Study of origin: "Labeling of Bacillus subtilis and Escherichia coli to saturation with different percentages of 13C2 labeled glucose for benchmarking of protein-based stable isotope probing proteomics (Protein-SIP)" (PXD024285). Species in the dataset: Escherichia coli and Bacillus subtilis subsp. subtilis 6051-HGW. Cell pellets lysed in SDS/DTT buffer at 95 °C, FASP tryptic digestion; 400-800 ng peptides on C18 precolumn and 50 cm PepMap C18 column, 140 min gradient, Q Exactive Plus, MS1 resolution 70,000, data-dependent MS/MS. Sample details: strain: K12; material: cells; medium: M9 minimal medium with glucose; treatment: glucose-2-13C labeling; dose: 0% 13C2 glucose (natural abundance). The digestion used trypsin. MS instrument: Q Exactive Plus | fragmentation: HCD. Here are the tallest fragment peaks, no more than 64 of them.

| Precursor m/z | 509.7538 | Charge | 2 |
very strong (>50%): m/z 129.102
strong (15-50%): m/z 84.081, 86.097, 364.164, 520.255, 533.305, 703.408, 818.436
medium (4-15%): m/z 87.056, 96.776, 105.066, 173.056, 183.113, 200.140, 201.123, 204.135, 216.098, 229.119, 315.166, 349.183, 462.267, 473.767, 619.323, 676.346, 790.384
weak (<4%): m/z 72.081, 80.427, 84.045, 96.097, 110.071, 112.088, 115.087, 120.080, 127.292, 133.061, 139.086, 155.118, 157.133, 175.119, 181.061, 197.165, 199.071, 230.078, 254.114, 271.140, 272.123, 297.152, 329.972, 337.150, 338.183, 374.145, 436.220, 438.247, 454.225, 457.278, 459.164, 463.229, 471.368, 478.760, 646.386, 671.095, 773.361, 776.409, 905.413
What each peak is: 204.135 is y2, 364.164 is y3, 463.229 is y4, 520.255 is y5, 619.323 is y6, 676.346 is y7, 790.384 is y8, 905.413 is y9, 229.119 is b2, 129.102 is y1-H2O, 773.361 is y8-NH3, 201.123 is a2, 315.166 is a3, 271.140 is internal NGV, 72.081 is Imm-V, 84.081 is Imm-K-NH3, 86.097 is Imm-L/I, 87.056 is Imm-N
Plausible peptides:
1. LDNGVGVC[Carbamidomethyl]GK: 0.99
Theoretical neutral mass: 1017.4913 Da
Matched intensity: 60%
Protein match: Metalloprotease TldD (tldD, P0AGG8)
Position in protein: 447-456
Protein's organism: Escherichia coli
Observed mass: 1017.493 Da
Order not shown by the fragments: G9-K10